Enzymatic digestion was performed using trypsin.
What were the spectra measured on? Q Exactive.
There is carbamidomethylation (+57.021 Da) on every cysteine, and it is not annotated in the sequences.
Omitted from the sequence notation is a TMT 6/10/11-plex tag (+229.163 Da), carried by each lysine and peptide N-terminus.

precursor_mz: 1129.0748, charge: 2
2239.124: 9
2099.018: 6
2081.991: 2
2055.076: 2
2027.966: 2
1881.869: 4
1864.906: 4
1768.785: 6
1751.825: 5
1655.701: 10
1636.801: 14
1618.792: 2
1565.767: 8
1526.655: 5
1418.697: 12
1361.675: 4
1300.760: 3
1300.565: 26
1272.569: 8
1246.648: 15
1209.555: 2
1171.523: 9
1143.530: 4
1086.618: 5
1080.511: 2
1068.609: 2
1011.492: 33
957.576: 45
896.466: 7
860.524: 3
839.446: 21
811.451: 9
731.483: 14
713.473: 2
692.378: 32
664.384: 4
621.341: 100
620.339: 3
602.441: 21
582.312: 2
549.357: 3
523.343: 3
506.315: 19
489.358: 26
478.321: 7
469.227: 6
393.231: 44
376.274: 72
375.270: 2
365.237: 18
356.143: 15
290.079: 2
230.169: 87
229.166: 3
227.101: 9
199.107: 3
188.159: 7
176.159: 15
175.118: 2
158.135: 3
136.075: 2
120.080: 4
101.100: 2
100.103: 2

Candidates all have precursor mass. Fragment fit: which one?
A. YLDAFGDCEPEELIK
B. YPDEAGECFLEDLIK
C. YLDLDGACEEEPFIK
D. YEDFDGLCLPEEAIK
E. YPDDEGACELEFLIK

It's A: YLDAFGDCEPEELIK.

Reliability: very strong, 99%
Marked peaks: 120.080 immonium F; 136.075 immonium Y; 199.107 internal-EP-CO; 227.101 internal-EP; 230.169 cleaved tag; 290.079 internal-CE; 356.143 internal-EPE; 365.237 a1; 376.274 y1; 393.231 b1; 469.227 internal-PEEL; 478.321 a2; 489.358 y2; 506.315 b2; 582.312 internal-PEELI; 602.441 y3; 621.341 b3; 664.384 a4; 692.378 b4; 713.473 y4-H2O; 731.483 y4; 811.451 a5; 839.446 b5; 860.524 y5; 896.466 b6; 957.576 y6; 1011.492 b7; 1068.609 y7-H2O; 1086.618 y7; 1143.530 a8; 1171.523 b8; 1246.648 y8; 1272.569 a9; 1300.565 b9; 1361.675 y9; 1418.697 y10; 1526.655 b11; 1565.767 y11; 1618.792 y12-H2O; 1636.801 y12; 1655.701 b12; 1751.825 y13; 1768.785 b13; 1864.906 y14; 1881.869 b14